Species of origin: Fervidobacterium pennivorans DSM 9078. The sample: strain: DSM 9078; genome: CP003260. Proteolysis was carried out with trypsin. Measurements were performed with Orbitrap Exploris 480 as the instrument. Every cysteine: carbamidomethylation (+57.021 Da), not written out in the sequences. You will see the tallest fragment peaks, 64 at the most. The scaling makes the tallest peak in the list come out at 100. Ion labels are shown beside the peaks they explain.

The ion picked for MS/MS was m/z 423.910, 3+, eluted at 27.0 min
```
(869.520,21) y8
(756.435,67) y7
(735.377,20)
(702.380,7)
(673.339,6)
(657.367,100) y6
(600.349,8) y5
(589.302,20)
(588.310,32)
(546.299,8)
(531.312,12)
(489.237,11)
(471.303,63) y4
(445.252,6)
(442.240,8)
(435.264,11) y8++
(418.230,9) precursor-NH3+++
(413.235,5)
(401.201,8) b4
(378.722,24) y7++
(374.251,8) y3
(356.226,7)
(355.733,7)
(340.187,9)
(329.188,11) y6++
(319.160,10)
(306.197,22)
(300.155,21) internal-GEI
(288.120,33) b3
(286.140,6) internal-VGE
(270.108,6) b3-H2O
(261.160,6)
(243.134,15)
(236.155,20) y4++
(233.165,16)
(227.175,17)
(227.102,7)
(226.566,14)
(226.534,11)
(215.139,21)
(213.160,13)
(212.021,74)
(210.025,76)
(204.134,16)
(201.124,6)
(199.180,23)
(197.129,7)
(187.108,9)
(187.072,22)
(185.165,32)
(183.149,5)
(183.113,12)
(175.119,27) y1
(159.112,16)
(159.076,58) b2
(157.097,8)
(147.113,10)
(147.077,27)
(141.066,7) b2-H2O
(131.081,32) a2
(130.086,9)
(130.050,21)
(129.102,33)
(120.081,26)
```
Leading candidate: TGEIIVGEPAKR, probability 50%; else TGEILVGEPAKR, probability 50%
Measured neutral mass: 1268.708 Da